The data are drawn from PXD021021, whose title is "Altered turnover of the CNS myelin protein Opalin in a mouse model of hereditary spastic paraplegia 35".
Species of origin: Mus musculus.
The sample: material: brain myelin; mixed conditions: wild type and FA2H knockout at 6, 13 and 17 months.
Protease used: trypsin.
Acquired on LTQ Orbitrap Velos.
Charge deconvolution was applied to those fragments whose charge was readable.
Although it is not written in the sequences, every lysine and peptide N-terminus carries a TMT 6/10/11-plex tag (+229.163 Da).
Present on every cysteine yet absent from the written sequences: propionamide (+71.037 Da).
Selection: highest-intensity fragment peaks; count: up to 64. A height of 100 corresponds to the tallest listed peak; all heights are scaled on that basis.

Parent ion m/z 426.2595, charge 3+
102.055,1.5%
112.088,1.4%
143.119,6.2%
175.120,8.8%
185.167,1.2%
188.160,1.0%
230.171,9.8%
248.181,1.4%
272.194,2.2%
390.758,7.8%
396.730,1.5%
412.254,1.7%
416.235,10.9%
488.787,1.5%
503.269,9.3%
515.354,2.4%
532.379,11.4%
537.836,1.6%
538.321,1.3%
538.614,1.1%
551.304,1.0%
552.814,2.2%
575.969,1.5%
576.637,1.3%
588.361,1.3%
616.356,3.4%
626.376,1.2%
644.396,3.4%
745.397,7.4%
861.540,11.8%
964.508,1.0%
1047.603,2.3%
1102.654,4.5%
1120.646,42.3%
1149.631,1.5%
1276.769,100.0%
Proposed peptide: ADSIEKR [confident]
Molecular formula: C49[13C]8H99N13[15N]2O17 | Calculated mass: 1275.7552 Da | Precursor error: +1.1 ppm | Explained intensity: 70% | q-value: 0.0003 | Precursor neutral mass: 1275.757 Da | Order taken from the database: none
Matched peaks: precursor at 1276.769, y5 at 861.540, y2 at 532.379, b2 at 416.235, cleaved tag at 230.171, b3 at 503.269, y1 at 175.120, b5 at 745.397, b6 at 1102.654, y3-NH3 at 644.396, b4 at 616.356, y2-NH3 at 515.354, Imm-E at 102.055, y6++ at 488.787, Imm-R-NH3 at 112.088, a4 at 588.361